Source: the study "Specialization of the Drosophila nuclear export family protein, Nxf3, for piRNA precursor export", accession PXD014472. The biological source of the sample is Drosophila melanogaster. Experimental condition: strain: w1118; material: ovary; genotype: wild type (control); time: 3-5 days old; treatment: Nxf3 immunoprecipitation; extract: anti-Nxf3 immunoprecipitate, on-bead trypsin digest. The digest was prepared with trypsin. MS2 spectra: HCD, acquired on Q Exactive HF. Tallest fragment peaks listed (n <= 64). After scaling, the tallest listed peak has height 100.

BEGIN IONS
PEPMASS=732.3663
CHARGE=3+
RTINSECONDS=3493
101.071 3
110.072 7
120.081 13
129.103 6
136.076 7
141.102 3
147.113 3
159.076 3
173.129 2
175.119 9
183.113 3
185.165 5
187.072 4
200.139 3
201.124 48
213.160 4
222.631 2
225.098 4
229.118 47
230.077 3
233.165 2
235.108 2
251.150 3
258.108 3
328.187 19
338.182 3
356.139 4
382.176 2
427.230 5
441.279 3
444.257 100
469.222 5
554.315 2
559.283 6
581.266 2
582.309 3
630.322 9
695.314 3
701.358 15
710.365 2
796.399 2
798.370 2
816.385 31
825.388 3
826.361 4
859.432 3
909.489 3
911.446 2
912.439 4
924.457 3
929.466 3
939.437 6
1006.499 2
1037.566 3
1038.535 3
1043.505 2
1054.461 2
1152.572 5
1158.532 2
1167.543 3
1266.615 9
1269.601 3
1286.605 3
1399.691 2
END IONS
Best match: DLVLMSHLQDNIDAADPATR
ID confidence: high, 99%
PTMs: none | Elemental formula: C92H151N27O33S | Monoisotopic mass: 2194.0688 Da | Explained intensity: 79% | Backbone bonds with an ion: 13 of 19 | Source protein: Eukaryotic translation initiation factor 3 subunit C (eIF3c, A1ZAX1) | Precursor neutral mass: 2194.077 Da
Annotated peaks: imm. Q (101.071); imm. H (110.072); int. DA-CO (159.076); y1 (175.119); int. LV-CO (185.165); int. DA (187.072); a2 (201.124); int. LV (213.160); y4++ (222.631); int. SH (225.098); b2 (229.118); int. DN (230.077); int. HL (251.150); int. DAA (258.108); b3 (328.187); int. SHL (338.182); int. MSH (356.139); y4-NH3 (427.230); y4 (444.257); int. LMSH (469.222); y5 (559.283); y6 (630.322); y7 (701.358); b7 (796.399); y8-H2O (798.370); y8 (816.385); b8 (909.489); y9-NH3 (912.439); y9 (929.466); y10 (1043.505); b10 (1152.572); y11 (1158.532); b11 (1266.615); y12 (1286.605); y13 (1399.691)